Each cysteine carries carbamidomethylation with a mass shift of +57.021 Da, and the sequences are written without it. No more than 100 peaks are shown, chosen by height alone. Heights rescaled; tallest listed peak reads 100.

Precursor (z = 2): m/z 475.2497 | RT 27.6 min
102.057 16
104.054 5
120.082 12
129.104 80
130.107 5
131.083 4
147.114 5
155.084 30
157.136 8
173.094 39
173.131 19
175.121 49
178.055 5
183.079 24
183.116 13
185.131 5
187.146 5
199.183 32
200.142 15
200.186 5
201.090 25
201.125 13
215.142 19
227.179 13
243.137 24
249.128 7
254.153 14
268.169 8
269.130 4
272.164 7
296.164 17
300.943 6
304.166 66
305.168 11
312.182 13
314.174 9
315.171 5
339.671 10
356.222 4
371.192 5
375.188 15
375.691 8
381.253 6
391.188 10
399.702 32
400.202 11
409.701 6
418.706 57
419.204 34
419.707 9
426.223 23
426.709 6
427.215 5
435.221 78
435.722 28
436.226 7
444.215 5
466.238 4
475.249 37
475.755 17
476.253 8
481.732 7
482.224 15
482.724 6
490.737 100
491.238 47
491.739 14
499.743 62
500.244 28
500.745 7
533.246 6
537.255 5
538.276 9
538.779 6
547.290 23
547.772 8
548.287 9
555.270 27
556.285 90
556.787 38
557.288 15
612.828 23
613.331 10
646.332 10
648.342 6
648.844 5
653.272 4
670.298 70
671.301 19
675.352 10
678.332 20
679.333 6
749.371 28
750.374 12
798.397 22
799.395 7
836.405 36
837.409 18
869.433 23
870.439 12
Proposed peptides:
* ISAMKDER: 0.99
Modified residues: none; Formula: C38H68N12O14S; Monoisotopic mass: 948.4699 Da; Bond coverage: 6 of 7; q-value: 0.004; From protein: 6-phosphogluconate dehydrogenase, decarboxylating (gndA, A0AAW9K7Q2); Protein positions: 291-298; Observed mass: 948.485 Da; Specificity: one end was not made by the enzyme
Fragment assignments: 102.057 E immonium; 104.054 M immonium; 173.131 a2+; 175.121 y1+; 183.116 b2-H2O+; 201.125 b2+; 254.153 b3-H2O+; 272.164 b3+; 304.166 y2+; 305.168 y2+ M+1; 339.671 y5++; 375.188 y6++; 375.691 y6++ M+1; 409.701 y7-H2O++; 418.706 y7++; 419.204 y7++ M+1; 419.707 y7++ M+2; 466.238 parent-H2O++; 475.249 parent++; 475.755 parent++ M+1; 476.253 parent++ M+2; 547.290 y4+; 646.332 b6+; 678.332 y5+; 679.333 y5+ M+1; 749.371 y6+; 750.374 y6+ M+1; 836.405 y7+; 837.409 y7+ M+1

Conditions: Sample details: material: bacterial cells; medium: meat simulation medium; time: exponential growth phase. Cleaved with trypsin. Data were collected with HCD fragmentation on Q Exactive HF-X.